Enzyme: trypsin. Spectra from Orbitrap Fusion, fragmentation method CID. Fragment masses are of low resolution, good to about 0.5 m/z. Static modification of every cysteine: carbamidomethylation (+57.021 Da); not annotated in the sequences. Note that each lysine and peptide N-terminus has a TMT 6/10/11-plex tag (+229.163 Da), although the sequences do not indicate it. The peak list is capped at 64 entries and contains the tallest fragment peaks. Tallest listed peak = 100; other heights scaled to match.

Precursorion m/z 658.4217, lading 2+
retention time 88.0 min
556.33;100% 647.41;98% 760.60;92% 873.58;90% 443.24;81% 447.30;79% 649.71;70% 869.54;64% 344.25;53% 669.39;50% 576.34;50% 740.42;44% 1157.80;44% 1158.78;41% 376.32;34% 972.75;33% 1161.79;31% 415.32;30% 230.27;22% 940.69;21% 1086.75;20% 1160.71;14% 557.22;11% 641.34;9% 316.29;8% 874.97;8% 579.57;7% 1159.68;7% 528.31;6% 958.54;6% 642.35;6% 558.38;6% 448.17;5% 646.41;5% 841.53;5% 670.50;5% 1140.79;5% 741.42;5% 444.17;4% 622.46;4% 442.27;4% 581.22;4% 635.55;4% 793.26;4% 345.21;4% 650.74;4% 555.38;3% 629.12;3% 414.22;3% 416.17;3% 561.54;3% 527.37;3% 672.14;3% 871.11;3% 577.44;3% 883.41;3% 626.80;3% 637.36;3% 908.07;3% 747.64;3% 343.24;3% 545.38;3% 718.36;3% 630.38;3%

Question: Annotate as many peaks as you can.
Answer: 376.32 is y1 +K, 447.30 is y2 +A, 576.34 is y3 +E, 647.41 is y4 +A, 760.60 is y5 +L, 873.58 is y6 +L, 972.75 is y7 +V, 344.25 is b1 +N, 443.24 is b2 +V, 556.33 is b3 +L, 669.39 is b4 +L, 740.42 is b5 +A, 869.54 is b6 +E, 940.69 is b7 +A, 630.38 is y4-NH3, 316.29 is a1, 415.32 is a2, 528.31 is a3, 841.53 is a6, 649.71 is parent-H2O²⁺, 444.17 is b2 isotope, 448.17 is y2 isotope, 557.22 is b3 isotope, 577.44 is y3 isotope, 670.50 is b4 isotope, 741.42 is b5 isotope

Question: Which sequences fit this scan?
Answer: NVLLAEAK (99%)

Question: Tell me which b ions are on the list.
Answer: b1, b2, b3, b4, b5, b6 and b7.

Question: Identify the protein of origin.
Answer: NAD(P) transhydrogenase, mitochondrial (PAPYR_8461, B0F474), residues 391 to 398.